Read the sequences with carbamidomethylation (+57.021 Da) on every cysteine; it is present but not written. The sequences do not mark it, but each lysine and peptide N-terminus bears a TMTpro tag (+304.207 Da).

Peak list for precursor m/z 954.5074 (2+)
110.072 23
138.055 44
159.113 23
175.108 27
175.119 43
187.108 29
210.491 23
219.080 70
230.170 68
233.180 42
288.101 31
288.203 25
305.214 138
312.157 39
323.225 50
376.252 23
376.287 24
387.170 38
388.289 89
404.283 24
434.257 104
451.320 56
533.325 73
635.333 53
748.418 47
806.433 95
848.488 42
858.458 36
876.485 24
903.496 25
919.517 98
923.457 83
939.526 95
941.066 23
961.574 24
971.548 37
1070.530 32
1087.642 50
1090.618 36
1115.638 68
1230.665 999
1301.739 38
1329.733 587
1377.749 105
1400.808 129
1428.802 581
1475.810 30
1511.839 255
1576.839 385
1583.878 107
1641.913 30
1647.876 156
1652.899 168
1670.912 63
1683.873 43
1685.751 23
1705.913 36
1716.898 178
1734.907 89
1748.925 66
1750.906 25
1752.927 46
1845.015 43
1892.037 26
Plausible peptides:
* SREELPVDVVM[Oxidation]ASVG - 99%
Calculated monoisotopic mass: 1906.9995 Da
Error: +0.4 ppm
Share of listed intensity explained: 53%
Observed mass: 1907.000 Da
Order taken from the database: S1-E4, P6-V7, M11-S13, V14-G15
Annotation: y2 = 175.108; b4 = 806.433; b5 = 919.517; b7 = 1115.638; b8 = 1230.665; b9 = 1329.733; b10 = 1428.802; b11-CH4SO = 1511.839; b13-H2O++ = 858.458; a7 = 1087.642; a9 = 1301.739; a10 = 1400.808; int. SV-CO = 159.113; int. SV = 187.108; int. M[Oxidation]A = 219.080; int. PVD = 312.157; whole tag = 305.214

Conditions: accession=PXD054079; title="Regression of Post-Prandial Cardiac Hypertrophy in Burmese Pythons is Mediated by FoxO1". This sample is of Python bivittatus origin. The peptides result from digestion with trypsin. Spectra were acquired on Q Exactive HF-X. The peak lists were processed by MaxQuant, which moves fragments of known charge to their 1+ m/z.